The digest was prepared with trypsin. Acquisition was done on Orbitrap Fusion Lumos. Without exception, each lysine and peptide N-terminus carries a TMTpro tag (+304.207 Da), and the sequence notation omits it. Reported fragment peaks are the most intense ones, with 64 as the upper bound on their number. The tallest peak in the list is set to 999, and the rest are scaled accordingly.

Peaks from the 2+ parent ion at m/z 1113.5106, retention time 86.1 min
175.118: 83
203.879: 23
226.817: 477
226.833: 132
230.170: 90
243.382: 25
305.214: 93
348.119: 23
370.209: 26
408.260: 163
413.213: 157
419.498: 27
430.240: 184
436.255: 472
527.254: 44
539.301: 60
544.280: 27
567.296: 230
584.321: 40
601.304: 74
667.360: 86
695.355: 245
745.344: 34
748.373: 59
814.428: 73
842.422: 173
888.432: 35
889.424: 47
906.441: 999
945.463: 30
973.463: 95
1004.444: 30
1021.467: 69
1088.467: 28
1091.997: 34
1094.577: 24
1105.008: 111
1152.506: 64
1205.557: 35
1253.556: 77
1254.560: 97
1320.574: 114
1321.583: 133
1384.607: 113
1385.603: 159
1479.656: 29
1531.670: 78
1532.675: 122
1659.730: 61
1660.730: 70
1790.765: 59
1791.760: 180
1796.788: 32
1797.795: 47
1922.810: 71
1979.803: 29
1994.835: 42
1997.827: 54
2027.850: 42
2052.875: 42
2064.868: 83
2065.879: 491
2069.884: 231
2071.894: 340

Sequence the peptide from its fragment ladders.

Neutral precursor mass: 2225.007 Da, from m/z 1113.5106 at charge 2+.

y ions in order from the C-terminus, measured from water plus a proton (19.018):
y1 175.118: +156.100 = R
y(n) 430.240: +255.122 = unidentified residues
y(n) 544.280: +114.040 = N
y(n) 601.304: +57.024 = G
y(n) 748.373: +147.069 = F
y(n) 906.441: +158.068 = a gap that could be A + S, or G + T
y(n) 1021.467: +115.026 = D
y(n) 1152.506: +131.039 = M
y(n) 1253.556: +101.050 = T
y(n) 1384.607: +131.051 = M
y(n) 1531.670: +147.063 = F
y(n) 1659.730: +128.060 = Q
y(n) 1790.765: +131.035 = M
Last y ion to whole peptide (MH+): 435.25 = M with the terminal +304.21

b series from the N-terminal end, starting value H+ (1.007):
b1 436.255: +435.248 = M with the terminal +304.21
b2 567.296: +131.041 = M
b3 695.355: +128.059 = Q
b4 842.422: +147.067 = F
b5 973.463: +131.041 = M
b7 1205.557: +232.094 = a gap that could be M + T
b8 1320.574: +115.017 = D
b(n) 1796.788: +476.214 = unidentified residues

These singly charged ions give only part of the sequence: MMQFMTMD<158.068>FGN<255.122>R.

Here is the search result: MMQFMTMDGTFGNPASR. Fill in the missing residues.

- GT: calculated 158.069, observed 158.068
- PAS: calculated 255.122, observed 255.122
Total: 2225.006 Da calculated, 2225.007 Da from the precursor.

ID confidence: very strong, 99%
Fragment assignments: 906.441 y9 | 436.255 b1 | 695.355 b3 | 567.296 b2 | 430.240 y4 | 842.422 b4 | 408.260 a1 | 1385.603 y13 isotope | 413.213 y4-NH3 | 1321.583 b8 isotope | 1532.675 y14 isotope | 1320.574 b8 | 1384.607 y13 | 1105.008 precursor-NH3²⁺ | 1254.560 y12 isotope | 973.463 b5 | 305.214 intact tag | 667.360 a3 | 175.118 y1 | 1531.670 y14 | 1253.556 y12 | 601.304 y6 | 814.428 a4 | 1660.730 y15 isotope | 1021.467 y10 | 1152.506 y11 | 1659.730 y15 | 539.301 a2 | 748.373 y7 | 1790.765 y16 | 889.424 y9-NH3 | 1797.795 b13 isotope | 527.254 y5-NH3 | 888.432 y9-H2O | 1205.557 b7 | 1796.788 b13 | 1004.444 y10-NH3 | 945.463 a5 | 544.280 y5